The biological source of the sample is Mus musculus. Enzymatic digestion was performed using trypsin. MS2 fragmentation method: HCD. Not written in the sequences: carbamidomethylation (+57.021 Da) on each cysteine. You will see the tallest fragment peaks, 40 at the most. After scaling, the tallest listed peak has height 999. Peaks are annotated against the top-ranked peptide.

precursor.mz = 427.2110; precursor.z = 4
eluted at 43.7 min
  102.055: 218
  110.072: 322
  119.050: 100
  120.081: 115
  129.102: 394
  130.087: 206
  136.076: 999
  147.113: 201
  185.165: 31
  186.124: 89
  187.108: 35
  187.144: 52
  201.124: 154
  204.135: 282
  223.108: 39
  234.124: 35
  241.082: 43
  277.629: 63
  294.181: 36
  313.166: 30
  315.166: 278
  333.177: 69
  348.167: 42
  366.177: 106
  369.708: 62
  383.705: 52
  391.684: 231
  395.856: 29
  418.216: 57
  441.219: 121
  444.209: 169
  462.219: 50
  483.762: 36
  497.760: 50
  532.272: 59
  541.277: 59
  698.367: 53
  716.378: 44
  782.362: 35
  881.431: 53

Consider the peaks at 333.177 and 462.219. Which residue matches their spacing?
They sit 129.042 apart, and that matches glutamate (E) (residue mass 129.043).

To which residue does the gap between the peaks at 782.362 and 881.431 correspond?
A gap of 99.069 fits valine (V), residue mass 99.068.

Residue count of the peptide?
Number of residues: 14.

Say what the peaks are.
y1 +K = 147.113 | y2 +G = 204.135 | y3 +E = 333.177 | y4 +E = 462.219 | b3 +DLH = 366.177 | b6 +MER = 782.362 | b6 2+ = 391.684 | b7 +V = 881.431 | b7 2+ = 441.219 | b8 2+ +I = 497.760 | b9 2+ +S = 541.277 | y1-H2O = 129.102 | y1-NH3 = 130.087 | y2-H2O = 186.124 | y2-NH3 = 187.108 | y3-H2O = 315.166 | y4-H2O = 444.209 | b3-H2O = 348.167 | b9-H2O 2+ = 532.272 | a2 = 201.124 | immonium E = 102.055 | immonium H = 110.072 | immonium Y = 136.076

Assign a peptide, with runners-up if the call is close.
DLHMERVISYEEGK (confidence 99%)